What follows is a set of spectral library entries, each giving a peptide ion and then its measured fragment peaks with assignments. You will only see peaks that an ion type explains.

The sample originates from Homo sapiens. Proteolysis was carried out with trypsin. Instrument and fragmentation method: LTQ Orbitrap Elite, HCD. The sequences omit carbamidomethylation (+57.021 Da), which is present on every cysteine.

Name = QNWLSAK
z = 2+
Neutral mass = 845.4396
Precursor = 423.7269
129.103,415 = y1-H2O
130.086,278 = y1-NH3
147.113,583 = y1
159.092,496 = immonium W
200.140,55 = y2-H2O
201.125,79 = y2-NH3
218.150,327 = y2
225.099,132 = b2-H2O
226.083,142 = b2-NH3
243.111,73 = b2
294.163,93 = y5-NH3++
301.130,53 = internal NW
305.182,999 = y3
400.254,54 = y4-H2O
411.177,105 = b3-H2O
412.162,188 = b3-NH3
414.722,626 = parent-H2O++
418.266,377 = y4
524.262,72 = b4-H2O
604.345,336 = y5
718.393,176 = y6
Match confidence: 99%

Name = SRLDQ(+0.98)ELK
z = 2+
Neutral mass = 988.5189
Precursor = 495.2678
129.103,420 = y1-H2O
130.087,301 = y1-NH3
147.113,447 = y1
215.140,136 = internal EL-CO
227.115,54 = b2-NH3
242.186,36 = y2-H2O
243.135,67 = internal EL
260.197,313 = y2
389.244,28 = y3
442.743,38 = y7-H2O++
472.252,180 = b4
486.260,67 = parent-H2O++
486.760,90 = parent-NH3++
518.285,58 = y4
601.295,225 = b5
702.342,168 = a6
729.373,168 = y6-NH3
730.338,999 = b6
746.399,69 = y6
815.427,188 = a7
843.422,334 = b7
Match confidence: 99%

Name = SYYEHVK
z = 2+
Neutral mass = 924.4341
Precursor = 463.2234
129.103,60 = y1-H2O
130.086,38 = y1-NH3
136.076,314 = immonium Y
147.113,58 = y1
223.108,999 = a2
246.183,36 = y2
251.103,95 = b2
338.177,33 = y5++
366.177,29 = internal EHV
383.240,131 = y3
419.709,62 = y6++
430.173,210 = internal YEH
494.273,32 = y4-H2O
512.285,113 = y4
529.241,114 = internal YEHV
675.347,615 = y5
680.274,18 = b5
838.415,55 = y6
Match confidence: 99%

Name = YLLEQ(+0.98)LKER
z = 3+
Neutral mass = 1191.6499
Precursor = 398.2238
136.076,999 = immonium Y
175.119,77 = y1
199.181,147 = internal LL-CO
215.139,108 = internal LE-CO
227.176,51 = internal LL
243.134,114 = internal LE
249.160,320 = a2
273.174,40 = y4++
277.157,34 = b2
304.163,66 = y2
328.689,52 = y5-H2O++
337.699,34 = y5++
372.180,31 = internal LEQ(+0.98)
393.213,122 = y6-H2O++
402.218,125 = y6++
432.257,110 = y3
458.759,401 = y7++
515.302,163 = y8++
545.344,148 = y4
656.377,31 = y5-H2O
674.385,278 = y5
785.420,39 = y6-H2O
803.425,359 = y6
916.514,46 = y7
Match confidence: 99%